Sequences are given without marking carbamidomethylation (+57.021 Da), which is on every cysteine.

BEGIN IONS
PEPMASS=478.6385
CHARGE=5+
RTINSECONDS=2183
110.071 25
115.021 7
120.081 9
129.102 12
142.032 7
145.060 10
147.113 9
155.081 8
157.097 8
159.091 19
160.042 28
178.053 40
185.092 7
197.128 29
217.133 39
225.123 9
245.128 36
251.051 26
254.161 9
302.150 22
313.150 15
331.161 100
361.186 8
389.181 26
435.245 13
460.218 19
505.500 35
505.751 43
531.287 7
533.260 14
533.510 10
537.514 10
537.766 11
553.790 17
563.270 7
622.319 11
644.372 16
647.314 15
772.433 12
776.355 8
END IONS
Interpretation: ELQPRPFPRPEEHEGEQWK - uncertain, 60%
Assigned peaks: 110.071 = imm H, 120.081 = imm F, 129.102 = y1-H2O, 147.113 = y1, 159.091 = imm W, 225.123 = b2-H2O, 647.314 = y5, 776.355 = y6
Looks chimeric with: SPQLENLR (2+, m/z 478.76): 185.092 = b2, 313.150 = b3, 531.287 = y4, 644.372 = y5, 772.433 = y6

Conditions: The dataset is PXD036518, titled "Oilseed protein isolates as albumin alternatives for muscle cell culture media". Experimental condition: organism: Glycine max; material: soybean protein isolate; extract: alkaline extraction, acid precipitation, soluble at pH 7.2, ultrafiltration 3 kDa. The peptides result from digestion with trypsin. MS instrument: Orbitrap Exploris 480 | fragmentation: HCD.